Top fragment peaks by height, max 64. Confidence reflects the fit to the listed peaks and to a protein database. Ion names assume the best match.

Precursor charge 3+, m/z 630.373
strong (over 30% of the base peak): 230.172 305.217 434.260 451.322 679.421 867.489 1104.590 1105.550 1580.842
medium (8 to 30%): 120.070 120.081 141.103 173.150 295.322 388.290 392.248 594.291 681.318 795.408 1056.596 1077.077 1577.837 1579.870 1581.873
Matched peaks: 679.421 is y3 | 305.217 is tag ion | 451.322 is y1 | 434.260 is b1 | 681.318 is b3 | 594.291 is b2
Sequence: [TMTpro]-EC[Carbamidomethyl]SPK[TMTpro]PMK[TMTpro] (0.90)
Modified residues: a TMTpro tag on the N-terminus, carbamidomethylation on C2, a TMTpro tag on K5 and a TMTpro tag on K8; Explained intensity: 34%; Bond coverage: 5 of 7; From protein: Clavesin-1 (Clvs1, Q9D4C9); Position in protein: 318-325

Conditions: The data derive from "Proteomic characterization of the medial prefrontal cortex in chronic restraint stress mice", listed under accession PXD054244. Sample from Mus musculus. Recorded for this sample: material: medial prefrontal cortex. The protein sample was treated with trypsin for digestion. Spectra were acquired on Orbitrap Fusion Lumos.